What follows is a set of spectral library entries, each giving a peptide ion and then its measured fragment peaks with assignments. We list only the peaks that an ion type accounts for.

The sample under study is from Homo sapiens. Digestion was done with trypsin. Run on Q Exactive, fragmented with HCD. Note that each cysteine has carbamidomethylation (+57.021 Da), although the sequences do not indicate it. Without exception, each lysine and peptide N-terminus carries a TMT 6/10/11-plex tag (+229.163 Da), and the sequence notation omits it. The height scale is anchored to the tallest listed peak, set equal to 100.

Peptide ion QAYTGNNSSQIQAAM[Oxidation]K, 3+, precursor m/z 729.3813
101.071 13 immonium Q
230.171 73 tag ion
358.230 46 b1
376.277 44 y1
429.268 36 b2
459.314 53 y2-64
523.313 24 y2
530.351 53 y3-64
592.331 80 b3
594.350 28 y3
601.389 100 y4-64
665.387 56 y4
675.370 12 b4-18
693.380 62 b4
750.401 39 b5
776.417 13 y5-17
793.446 33 y5
842.534 13 y6-64
864.444 61 b6
906.530 14 y6
978.487 31 b7
1065.518 16 b8
1134.536 18 b9-18
1152.551 16 b9
1280.607 19 b10
Chance of being right: 0.99

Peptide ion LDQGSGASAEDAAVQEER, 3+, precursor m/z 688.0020
102.055 11 immonium E
158.092 10 y1-17
159.076 33 AS internal
175.119 57 y1
187.071 12 DA internal
198.087 20 SGA-18 internal
201.087 16 AE internal
216.098 13 SGA internal
227.066 10 ED-18 internal
230.170 26 tag ion
245.077 18 ED internal
258.108 24 QE internal
287.135 10 y2-17
288.119 10 SAE internal
304.161 48 y2
316.114 21 AED internal
343.254 16 b1
403.146 13 SAED internal
433.204 24 y3
458.282 58 b2
544.237 16 y4-17
561.263 52 y4
586.341 32 b3
643.362 49 b4
660.332 59 y5
702.400 16 a5
730.394 48 b5
731.370 56 y6
787.416 100 b6
802.407 69 y7
830.458 25 a7
858.454 58 b7
917.433 62 y8
927.475 41 b8-18
945.485 27 b8
1046.477 30 y9
1047.480 35 y9 13C
1117.515 13 y10
1204.547 16 y11
Chance of being right: 0.99

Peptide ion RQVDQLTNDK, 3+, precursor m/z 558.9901
230.170 46 tag ion
364.717 100 b4^2
376.277 40 y1
386.273 5 b1
428.746 25 b5^2
491.303 12 y2
497.305 8 b2-17
588.325 7 y3-17
596.372 5 b3-17
605.347 24 y3
706.395 29 y4
711.400 11 b4-17
728.428 13 b4
839.460 9 b5-17
840.463 9 b5-17 13C
856.485 8 b5
Chance of being right: 0.99